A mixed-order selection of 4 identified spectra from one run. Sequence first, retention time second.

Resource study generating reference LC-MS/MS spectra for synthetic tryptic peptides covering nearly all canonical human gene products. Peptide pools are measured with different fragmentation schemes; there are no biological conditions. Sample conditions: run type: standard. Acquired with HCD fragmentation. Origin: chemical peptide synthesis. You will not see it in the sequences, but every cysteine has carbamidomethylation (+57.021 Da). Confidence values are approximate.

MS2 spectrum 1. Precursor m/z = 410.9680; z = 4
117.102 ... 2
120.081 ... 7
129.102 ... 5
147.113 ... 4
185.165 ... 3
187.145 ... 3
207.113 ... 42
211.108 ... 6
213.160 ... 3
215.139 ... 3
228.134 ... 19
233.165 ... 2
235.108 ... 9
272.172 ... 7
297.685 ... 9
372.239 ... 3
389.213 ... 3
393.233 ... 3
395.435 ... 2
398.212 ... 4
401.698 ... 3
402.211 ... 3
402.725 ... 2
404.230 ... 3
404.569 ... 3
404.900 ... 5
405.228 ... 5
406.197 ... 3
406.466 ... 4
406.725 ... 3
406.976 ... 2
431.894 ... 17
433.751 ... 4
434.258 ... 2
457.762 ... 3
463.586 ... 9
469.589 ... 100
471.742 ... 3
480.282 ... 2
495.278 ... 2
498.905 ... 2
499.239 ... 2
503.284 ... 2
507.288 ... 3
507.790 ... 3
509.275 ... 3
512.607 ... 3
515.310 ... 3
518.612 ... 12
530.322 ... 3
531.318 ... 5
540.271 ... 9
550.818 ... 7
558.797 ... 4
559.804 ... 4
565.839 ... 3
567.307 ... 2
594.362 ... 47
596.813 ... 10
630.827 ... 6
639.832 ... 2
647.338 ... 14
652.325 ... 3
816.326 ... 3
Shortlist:
#1 SFLTLHQRTHTGDK	secure
Peak annotations: 120.081 (F immonium); 129.102 (y1-H2O); 147.113 (y1); 187.145 (int(LT-CO)); 207.113 (a2); 215.139 (int(LT)); 235.108 (b2); 389.213 (y13++++); 398.212 (y10+++); 406.466 (prec-H2O++++); 431.894 (y11+++); 469.589 (y12+++); 471.742 (y8++); 518.612 (y13+++); 540.271 (y9++); 596.813 (y10++); 647.338 (y11++)
Retention time: 19.8 min

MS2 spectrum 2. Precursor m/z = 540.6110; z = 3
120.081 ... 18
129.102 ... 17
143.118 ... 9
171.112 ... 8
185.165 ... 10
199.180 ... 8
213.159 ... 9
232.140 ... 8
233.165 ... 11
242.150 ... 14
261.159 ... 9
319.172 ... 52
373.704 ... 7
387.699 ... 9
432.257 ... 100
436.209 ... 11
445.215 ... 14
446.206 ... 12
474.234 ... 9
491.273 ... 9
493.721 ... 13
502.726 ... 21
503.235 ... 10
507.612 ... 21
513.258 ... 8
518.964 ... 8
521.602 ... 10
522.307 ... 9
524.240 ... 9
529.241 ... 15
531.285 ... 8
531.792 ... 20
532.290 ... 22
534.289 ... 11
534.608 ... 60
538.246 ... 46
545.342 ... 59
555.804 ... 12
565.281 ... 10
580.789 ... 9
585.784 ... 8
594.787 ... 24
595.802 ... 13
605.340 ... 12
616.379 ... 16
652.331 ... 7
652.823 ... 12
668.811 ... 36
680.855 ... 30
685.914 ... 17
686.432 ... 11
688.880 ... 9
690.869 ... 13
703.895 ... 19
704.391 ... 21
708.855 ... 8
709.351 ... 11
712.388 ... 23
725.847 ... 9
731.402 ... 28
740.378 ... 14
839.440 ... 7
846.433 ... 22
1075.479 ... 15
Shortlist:
#1 QKFSPWDDALLSGR	secure
Peak annotations: 120.081 (b2-H2O++); 232.140 (y2); 319.172 (y3); 387.699 (b6++); 432.257 (y4); 436.209 (b7-H2O++); 445.215 (b7++); 474.234 (b4-NH3); 493.721 (b8-H2O++); 502.726 (b8++); 529.241 (b9-H2O++); 534.608 (prec-H2O+++); 538.246 (b9++); 545.342 (y5); 565.281 (y10++); 585.784 (b10-H2O++); 594.787 (b10++); 616.379 (y6); 731.402 (y7); 846.433 (y8); 1075.479 (b9)
Retention time: 40.9 min

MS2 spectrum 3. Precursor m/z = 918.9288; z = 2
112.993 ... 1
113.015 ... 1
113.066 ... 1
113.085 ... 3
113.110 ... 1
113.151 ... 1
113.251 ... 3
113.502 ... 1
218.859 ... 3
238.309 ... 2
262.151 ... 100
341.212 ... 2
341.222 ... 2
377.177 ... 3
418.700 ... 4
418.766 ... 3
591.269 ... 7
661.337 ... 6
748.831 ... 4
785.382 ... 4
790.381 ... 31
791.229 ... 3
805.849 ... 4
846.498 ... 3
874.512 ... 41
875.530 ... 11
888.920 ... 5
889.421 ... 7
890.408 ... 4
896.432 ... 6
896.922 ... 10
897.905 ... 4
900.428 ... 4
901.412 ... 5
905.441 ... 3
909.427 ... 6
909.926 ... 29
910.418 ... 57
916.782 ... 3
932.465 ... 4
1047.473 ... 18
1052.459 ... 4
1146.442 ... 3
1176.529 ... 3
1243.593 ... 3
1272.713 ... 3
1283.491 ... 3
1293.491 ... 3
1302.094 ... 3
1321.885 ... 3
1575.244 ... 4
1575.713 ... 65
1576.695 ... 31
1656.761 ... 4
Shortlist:
#1 LLNWEEFDEQRDSR	secure
Peak annotations: 262.151 (y2); 341.222 (b3); 377.177 (y3); 591.269 (y9++); 661.337 (y5); 748.831 (y11++); 785.382 (b6); 790.381 (y6); 805.849 (y12++); 909.926 (prec-H2O++); 910.418 (prec-NH3++); 932.465 (b7); 1047.473 (b8); 1052.459 (y8); 1176.529 (b9); 1575.713 (b12)
Retention time: 38.3 min

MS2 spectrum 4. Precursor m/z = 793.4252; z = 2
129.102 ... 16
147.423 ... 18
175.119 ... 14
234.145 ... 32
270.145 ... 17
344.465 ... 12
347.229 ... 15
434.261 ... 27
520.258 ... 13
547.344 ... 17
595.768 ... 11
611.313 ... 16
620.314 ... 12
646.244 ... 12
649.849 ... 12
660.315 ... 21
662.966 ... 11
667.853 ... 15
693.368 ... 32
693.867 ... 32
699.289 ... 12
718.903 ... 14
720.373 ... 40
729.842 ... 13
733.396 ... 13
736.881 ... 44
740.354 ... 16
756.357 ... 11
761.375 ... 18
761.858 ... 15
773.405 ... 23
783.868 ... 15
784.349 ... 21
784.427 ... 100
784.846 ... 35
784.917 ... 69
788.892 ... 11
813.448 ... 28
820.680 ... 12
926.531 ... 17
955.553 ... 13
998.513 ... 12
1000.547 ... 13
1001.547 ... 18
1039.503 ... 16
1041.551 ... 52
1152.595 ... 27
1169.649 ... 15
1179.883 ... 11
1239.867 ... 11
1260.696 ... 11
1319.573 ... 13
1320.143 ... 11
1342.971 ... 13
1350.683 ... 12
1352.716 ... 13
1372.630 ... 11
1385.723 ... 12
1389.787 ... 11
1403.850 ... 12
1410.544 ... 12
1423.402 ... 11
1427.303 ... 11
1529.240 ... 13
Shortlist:
#1 LSSEKDIHEISLSK	secure
Peak annotations: 129.102 (y1-H2O); 234.145 (y2); 270.145 (b3-H2O); 347.229 (y3); 434.261 (y4); 520.258 (b9++); 547.344 (y5); 611.313 (b11-H2O++); 620.314 (b11++); 649.849 (y11++); 660.315 (b6); 667.853 (b12-H2O++); 693.368 (y12++); 693.867 (y12++ isotope); 720.373 (b13++); 736.881 (y13++); 773.405 (b7); 784.427 (prec-H2O++); 784.917 (prec-NH3++); 813.448 (y7); 926.531 (y8); 1039.503 (b9); 1041.551 (y9); 1152.595 (b10); 1169.649 (y10); 1352.716 (b12); 1385.723 (y12)
Retention time: 24.9 min